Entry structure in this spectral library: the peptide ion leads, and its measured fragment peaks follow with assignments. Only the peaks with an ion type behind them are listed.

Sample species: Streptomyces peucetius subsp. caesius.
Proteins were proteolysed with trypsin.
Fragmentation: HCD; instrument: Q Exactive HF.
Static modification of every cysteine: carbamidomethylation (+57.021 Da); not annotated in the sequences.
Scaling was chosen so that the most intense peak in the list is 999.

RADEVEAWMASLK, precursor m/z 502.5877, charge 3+
* 159.092;999 <W immonium>
* 472.216;849 <b(4)>
* 700.327;530 <b(6)>
* 571.285;451 <b(5)>
* 343.173;380 <b(3)>
* 549.308;365 <y(5)>
* 418.266;354 <y(4)>
* 141.066;304 <internal-AS-H2O>
* 615.273;281 <b(11)-NH3++>
* 771.364;270 <b(7)>
* 129.103;233 <y(1)-H2O>
* 159.077;220 <internal-AS>
* 187.071;215 <internal-AD>
* 735.388;213 <y(6)>
* 147.113;211 <y(1)>
* 347.230;203 <y(3)>
* 201.123;198 <y(4)-NH3++>
* 806.427;180 <y(7)>
* 229.118;156 <internal-EV>
* 672.331;155 <a(6)>
* 258.122;151 <internal-AW>
* 130.087;145 <y(1)-NH3>
* 543.289;143 <a(5)>
* 245.077;134 <internal-DE>
* 260.197;128 <y(2)>
* 444.219;105 <a(4)>
* 359.684;105 <y(6)-NH3++>
* 230.129;104 <internal-AW-CO>
* 316.115;96 <internal-ADE>
* 369.159;82 <internal-EAW-H2O>
* 104.053;75 <M immonium>
* 387.167;75 <internal-EAW>
* 389.164;69 <internal-AWM>
* 935.467;65 <y(8)>
* 957.447;60 <b(8)>
* 211.108;57 <internal-EV-H2O>
* 217.082;54 <internal-DE-CO>
* 300.156;52 <internal-VEA>
* 242.188;43 <y(2)-H2O>
Estimated probability: 0.99

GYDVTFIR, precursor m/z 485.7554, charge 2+
* 193.097;999 <a(2)>
* 136.076;641 <Y immonium>
* 86.097;556 <L/I immonium>
* 72.081;355 <V immonium>
* 536.320;312 <y(4)>
* 750.416;306 <y(6)>
* 175.119;275 <y(1)>
* 221.092;215 <b(2)>
* 336.119;192 <b(3)>
* 635.388;192 <y(5)>
* 435.274;93 <y(3)>
* 187.108;92 <internal-DV-CO>
* 201.124;92 <internal-VT>
* 271.177;68 <y(2)-NH3>
* 288.203;63 <y(2)>
* 120.081;53 <F immonium>
* 279.098;52 <internal-YD>
* 173.129;43 <internal-VT-CO>
* 215.103;33 <internal-DV>
* 249.124;31 <internal-TF>
* 418.243;28 <y(3)-NH3>
* 316.149;28 <internal-DVT>
* 158.092;26 <y(1)-NH3>
* 74.061;26 <T immonium>
* 298.139;25 <internal-DVT-H2O>
* 233.166;24 <internal-FI-CO>
* 112.087;23 <R-NH3 immonium>
* 732.405;23 <y(6)-H2O>
* 261.160;20 <internal-FI>
* 519.289;20 <y(4)-NH3>
* 536.233;18 <b(5)>
* 183.114;14 <internal-VT-H2O>
Estimated probability: 0.99

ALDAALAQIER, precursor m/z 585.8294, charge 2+
* 86.097;999 <L/I immonium>
* 157.134;799 <a(2)>
* 616.341;474 <y(5)>
* 729.426;431 <y(6)>
* 986.526;379 <y(9)>
* 300.156;378 <b(3)>
* 800.463;373 <y(7)>
* 185.129;345 <b(2)>
* 175.119;319 <y(1)>
* 871.502;202 <y(8)>
* 258.109;189 <internal-DAA>
* 371.192;150 <b(4)>
* 229.118;141 <internal-LD>
* 187.071;126 <internal-DA>
* 545.304;124 <y(4)>
* 84.045;113 <E-H2O immonium>
* 442.230;109 <b(5)>
* 101.071;75 <Q immonium>
* 201.123;67 <internal-LD-CO>
* 304.162;64 <y(2)>
* 102.055;61 <E immonium>
* 417.246;61 <y(3)>
* 159.077;55 <internal-DA-CO>
* 143.081;54 <internal-AA>
* 256.166;50 <internal-AAL>
* 343.197;47 <a(4)>
* 313.187;40 <internal-LAQ>
* 200.103;39 <internal-AQ>
* 414.234;36 <a(5)>
* 158.093;35 <y(1)-NH3>
* 115.087;31 <internal-AA-CO>
* 287.136;29 <y(2)-NH3>
* 353.182;28 <b(4)-H2O>
* 112.087;28 <R-NH3 immonium>
* 555.311;26 <b(6)>
Estimated probability: 0.99

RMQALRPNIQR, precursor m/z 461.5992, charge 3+
* 175.119;999 <y(1)>
* 627.357;926 <y(5)>
* 455.922;746 <precursor-NH3+++>
* 613.847;524 <y(10)++>
* 487.245;372 <b(4)>
* 112.087;317 <R-NH3 immonium>
* 378.718;250 <b(6)++>
* 605.333;249 <y(10)-NH3++>
* 548.321;198 <y(9)++>
* 101.071;195 <Q immonium>
* 158.093;184 <y(1)-NH3>
* 600.330;181 <b(5)>
* 416.207;176 <b(3)>
* 540.810;168 <b(9)++>
* 604.840;154 <b(10)++>
* 157.109;152 <y(1)-H2O>
* 416.263;146 <y(3)>
* 530.304;126 <y(4)>
* 739.408;126 <b(6)-NH3>
* 582.323;122 <b(5)-H2O>
* 766.427;121 <y(6)-NH3>
* 314.180;108 <y(5)++>
Estimated probability: 0.99